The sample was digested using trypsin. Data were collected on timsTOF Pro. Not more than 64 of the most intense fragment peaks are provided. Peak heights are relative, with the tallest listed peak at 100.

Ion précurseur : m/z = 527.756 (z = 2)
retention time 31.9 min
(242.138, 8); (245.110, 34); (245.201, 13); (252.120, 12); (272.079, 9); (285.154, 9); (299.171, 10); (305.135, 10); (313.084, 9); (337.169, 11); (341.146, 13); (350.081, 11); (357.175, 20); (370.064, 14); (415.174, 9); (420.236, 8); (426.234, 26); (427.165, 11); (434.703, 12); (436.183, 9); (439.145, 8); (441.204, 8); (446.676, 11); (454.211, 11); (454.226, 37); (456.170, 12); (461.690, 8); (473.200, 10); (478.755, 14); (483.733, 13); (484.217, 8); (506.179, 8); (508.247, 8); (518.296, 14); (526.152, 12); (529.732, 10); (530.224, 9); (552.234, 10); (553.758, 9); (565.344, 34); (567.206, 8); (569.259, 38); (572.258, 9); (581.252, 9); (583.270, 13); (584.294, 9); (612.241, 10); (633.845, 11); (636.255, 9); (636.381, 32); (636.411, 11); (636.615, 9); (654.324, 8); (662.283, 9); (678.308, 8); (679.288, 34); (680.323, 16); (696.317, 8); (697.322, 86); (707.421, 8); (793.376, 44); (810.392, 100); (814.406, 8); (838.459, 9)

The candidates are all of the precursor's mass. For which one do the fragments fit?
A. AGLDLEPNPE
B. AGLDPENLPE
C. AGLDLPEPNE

B; AGLDPENLPE. For the b and y ions, the match counts are 3 for A, 5 for B and 1 for C.

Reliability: confident
Assignments: 245.110 -> y2 | 341.146 -> PEN internal | 357.175 -> b4 | 426.234 -> a5 | 454.226 -> b5 | 456.170 -> DPEN internal | 583.270 -> b6 | 680.323 -> y6-H2O | 793.376 -> b8-NH3 | 810.392 -> b8